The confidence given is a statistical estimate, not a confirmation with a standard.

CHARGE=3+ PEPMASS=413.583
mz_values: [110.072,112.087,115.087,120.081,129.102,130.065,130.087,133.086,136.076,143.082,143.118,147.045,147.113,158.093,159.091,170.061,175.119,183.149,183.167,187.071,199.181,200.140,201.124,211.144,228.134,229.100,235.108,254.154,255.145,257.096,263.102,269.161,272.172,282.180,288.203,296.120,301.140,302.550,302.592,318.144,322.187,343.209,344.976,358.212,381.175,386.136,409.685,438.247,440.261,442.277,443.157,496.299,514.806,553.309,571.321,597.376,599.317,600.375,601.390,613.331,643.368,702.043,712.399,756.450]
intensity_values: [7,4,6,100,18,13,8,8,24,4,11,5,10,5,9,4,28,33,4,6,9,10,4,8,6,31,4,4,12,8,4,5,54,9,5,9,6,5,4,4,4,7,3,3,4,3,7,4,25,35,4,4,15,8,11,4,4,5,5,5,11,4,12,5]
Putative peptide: AAVQLIFAHLR, 0.98
PTMs: none; Calculated mass: 1237.7295 Da; Matched intensity: 26%; Backbone bonds with an ion: 6 of 10; Protein match: Dynein heavy chain, cytoplasmic (GEV33_004903, A0A8J6HPC7); Position in protein: 801-811; Neutral mass: 1237.727 Da
Peaks accounted for: {"120.08": "immonium F", "175.12": "y(1)", "643.37": "y(5)", "110.07": "immonium H", "115.09": "a(2)", "756.45": "y(6)", "158.09": "y(1)-NH3", "288.20": "y(2)", "322.19": "y(5) 2+", "112.09": "immonium R-NH3", "496.30": "y(4)", "143.08": "b(2)"}

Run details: Species: Tenebrio molitor. The sample: material: ovary; time: 1 days post-eclosion. Enzyme: trypsin. Instrument: Q Exactive HF, HCD.